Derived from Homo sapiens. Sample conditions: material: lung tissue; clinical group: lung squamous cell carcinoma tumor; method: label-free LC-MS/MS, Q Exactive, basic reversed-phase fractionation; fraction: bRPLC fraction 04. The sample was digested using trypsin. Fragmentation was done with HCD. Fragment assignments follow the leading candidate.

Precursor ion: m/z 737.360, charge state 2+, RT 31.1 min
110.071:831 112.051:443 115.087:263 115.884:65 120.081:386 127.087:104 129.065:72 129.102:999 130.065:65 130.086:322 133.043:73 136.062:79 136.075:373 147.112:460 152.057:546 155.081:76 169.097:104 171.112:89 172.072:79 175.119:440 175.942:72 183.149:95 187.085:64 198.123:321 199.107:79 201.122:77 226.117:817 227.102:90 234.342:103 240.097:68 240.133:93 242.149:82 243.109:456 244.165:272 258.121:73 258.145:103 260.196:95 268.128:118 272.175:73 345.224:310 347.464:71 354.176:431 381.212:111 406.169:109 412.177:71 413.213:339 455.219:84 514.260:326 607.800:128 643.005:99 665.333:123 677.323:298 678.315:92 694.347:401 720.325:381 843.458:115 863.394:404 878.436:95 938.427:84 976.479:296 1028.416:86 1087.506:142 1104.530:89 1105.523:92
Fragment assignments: 147.11 [y(1)]; 413.21 [y(3)]; 514.26 [y(4)]; 677.32 [y(5)]; 863.39 [y(6)]; 976.48 [y(7)]; 1104.53 [y(8)]; 665.33 [y(10)²⁺]; 129.10 [y(1)-H2O]; 130.09 [y(1)-NH3]; 258.15 [y(2)-H2O]; 1087.51 [y(8)-NH3]; 607.80 [y(9)-H2O²⁺]; 354.18 [internal PQQ]; 110.07 [imm. H]; 136.08 [imm. Y]
Proposed peptides:
1. [Carbamyl]-TPQQLWYTHEK (confidence 99%)
PTMs: carbamylation on the N-terminus
Calculated monoisotopic mass: 1472.7048 Da
Explained intensity: 41%
Source protein: Nucleolar transcription factor 1 (UBTF, P17480)
Location: 201-211
Protein's organism: Homo sapiens